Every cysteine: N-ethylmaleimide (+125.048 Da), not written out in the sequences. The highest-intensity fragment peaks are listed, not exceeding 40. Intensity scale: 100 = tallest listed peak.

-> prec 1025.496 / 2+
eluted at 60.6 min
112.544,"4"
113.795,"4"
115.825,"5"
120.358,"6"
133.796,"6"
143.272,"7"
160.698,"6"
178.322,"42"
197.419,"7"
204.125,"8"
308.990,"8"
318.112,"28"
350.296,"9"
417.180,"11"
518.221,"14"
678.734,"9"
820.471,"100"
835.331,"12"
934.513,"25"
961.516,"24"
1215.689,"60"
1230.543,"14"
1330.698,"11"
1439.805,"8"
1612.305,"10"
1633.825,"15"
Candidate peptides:
  AMDVTSDDPALNPPHTLGAK [90%]
Modified residues: none
Chemical formula: C87H140N24O31S
Bonds covered: 5 of 19
Residues the ladder does not order: A1-D3, T5-D8, P9-L11, P13-K20
Assigned peaks: y8+ (820.471), y9+ (934.513), y12+ (1215.689), y16+ (1633.825), b3+ (318.112), b4+ (417.180), b12+ (1230.543)

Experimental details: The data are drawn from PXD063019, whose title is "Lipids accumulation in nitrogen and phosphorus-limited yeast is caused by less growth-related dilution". Organisms in this study: Yarrowia lipolytica and Rhodotorula toruloides. Conditions of this sample: strain: IFO0880; material: cells; method: label-free data-dependent acquisition, Orbitrap Fusion Lumos. Digestion enzyme: trypsin. Fragmentation was done with HCD.